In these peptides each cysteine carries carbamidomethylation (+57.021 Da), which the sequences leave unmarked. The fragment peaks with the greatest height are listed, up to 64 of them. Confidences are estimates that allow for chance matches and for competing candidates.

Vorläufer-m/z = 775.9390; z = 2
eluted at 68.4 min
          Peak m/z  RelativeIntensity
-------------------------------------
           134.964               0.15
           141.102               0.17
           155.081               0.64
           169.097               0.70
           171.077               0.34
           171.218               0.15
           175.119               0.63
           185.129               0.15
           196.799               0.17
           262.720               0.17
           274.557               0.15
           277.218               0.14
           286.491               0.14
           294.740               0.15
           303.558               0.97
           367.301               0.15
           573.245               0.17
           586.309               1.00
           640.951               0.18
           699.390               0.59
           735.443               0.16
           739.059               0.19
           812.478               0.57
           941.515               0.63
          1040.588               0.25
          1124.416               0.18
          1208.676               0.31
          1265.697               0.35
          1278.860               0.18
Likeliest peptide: ATLGPAVQ(+0.98)LLPWQR
Certainty: almost certain
Other contenders: none in contention
Modifications: deamidation on Q8 | Error: +1.1 ppm | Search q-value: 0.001 | Protein match: Complement factor D (A0A3Q2LBP6) | Protein positions: 284-297 | Taxon: Equus caballus | Observed mass: 1549.863 Da
Peak assignments:
141.102 internal PA-CO
155.081 b2-H2O+
169.097 internal PA
175.119 y1+
586.309 y4+
699.390 y5+
812.478 y6+
941.515 y7+
1040.588 y8+
1208.676 y10+
1265.697 y11+

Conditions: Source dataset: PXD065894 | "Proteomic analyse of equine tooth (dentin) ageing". This one is from Equus caballus. Experimental condition: material: dentin. Enzyme used for proteolysis: trypsin. Recorded on Q Exactive HF.